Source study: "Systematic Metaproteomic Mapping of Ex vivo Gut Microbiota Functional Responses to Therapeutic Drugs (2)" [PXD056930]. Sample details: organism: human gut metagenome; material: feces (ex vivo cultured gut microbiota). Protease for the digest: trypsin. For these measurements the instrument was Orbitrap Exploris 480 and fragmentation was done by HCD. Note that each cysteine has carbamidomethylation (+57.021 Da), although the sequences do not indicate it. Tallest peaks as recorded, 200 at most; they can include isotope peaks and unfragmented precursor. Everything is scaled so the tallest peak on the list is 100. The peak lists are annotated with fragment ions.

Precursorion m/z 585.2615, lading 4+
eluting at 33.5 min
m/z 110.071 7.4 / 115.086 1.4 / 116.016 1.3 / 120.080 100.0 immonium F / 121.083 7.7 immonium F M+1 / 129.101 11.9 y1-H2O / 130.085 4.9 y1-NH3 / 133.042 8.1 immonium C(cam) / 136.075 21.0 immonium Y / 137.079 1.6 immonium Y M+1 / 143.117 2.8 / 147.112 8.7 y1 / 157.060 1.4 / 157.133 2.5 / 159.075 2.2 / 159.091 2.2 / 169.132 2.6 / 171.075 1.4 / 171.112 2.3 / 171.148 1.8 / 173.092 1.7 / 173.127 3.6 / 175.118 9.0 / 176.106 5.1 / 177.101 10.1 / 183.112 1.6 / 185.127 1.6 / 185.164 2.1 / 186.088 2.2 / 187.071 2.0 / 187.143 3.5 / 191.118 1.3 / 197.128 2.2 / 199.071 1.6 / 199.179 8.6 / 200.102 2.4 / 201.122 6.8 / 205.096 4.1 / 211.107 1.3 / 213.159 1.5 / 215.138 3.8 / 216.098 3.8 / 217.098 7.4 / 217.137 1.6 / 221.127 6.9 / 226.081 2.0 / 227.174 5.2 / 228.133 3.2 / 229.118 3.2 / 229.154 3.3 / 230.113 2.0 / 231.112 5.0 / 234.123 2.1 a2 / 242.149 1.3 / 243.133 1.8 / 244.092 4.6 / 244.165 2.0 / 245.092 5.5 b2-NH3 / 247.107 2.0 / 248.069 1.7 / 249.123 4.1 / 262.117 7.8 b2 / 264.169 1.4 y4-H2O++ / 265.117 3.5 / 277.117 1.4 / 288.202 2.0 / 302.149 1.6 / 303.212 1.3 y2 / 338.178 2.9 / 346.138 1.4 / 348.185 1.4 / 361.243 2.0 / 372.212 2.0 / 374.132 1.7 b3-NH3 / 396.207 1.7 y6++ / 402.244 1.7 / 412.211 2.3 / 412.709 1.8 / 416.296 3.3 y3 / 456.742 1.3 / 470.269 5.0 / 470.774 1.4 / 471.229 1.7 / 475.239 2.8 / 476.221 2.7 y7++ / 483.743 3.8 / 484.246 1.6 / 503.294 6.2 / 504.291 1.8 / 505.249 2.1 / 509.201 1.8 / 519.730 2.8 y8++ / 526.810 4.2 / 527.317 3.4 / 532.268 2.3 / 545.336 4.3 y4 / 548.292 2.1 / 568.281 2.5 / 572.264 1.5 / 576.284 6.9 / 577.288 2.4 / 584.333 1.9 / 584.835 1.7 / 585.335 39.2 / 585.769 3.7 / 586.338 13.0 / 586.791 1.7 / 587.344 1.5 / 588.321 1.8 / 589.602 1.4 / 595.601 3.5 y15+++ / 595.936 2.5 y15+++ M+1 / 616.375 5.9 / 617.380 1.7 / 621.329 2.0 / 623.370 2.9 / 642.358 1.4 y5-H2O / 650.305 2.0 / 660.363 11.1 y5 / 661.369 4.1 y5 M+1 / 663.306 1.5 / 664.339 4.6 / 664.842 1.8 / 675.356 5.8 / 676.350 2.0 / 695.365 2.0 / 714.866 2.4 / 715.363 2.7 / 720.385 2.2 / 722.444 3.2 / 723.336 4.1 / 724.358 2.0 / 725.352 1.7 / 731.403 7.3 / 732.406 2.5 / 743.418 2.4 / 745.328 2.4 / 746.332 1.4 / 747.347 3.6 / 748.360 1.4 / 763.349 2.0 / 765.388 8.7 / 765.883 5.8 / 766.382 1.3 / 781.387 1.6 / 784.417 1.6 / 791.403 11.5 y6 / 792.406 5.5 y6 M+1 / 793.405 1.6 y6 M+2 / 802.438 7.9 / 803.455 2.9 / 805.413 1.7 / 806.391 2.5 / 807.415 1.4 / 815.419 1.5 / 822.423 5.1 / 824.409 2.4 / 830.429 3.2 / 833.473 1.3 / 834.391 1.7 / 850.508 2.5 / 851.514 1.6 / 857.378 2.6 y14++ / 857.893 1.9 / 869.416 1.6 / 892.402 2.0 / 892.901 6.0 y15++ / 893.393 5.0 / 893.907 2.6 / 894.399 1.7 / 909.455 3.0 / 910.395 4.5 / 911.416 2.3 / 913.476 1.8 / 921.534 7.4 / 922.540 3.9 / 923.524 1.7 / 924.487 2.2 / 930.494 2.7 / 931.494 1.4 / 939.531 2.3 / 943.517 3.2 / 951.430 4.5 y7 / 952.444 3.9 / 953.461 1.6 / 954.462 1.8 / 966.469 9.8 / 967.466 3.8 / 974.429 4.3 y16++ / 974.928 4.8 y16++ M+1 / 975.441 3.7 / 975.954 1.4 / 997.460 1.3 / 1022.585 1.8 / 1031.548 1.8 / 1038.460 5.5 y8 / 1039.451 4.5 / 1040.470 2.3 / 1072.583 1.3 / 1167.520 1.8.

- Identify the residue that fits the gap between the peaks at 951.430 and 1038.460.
  The spacing comes out at 87.030. That corresponds to serine (S), residue mass 87.032.

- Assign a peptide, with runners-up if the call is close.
  FNEYAGRGEFESCMDELRK (99%)
Likely also present: GRYQAFTQADLTNLR [z=3] - y1 175.12, y2 288.20, y3 402.24, b4 505.25, b5 576.28, y5 616.38, y6 731.40, y7 802.44, y8 930.49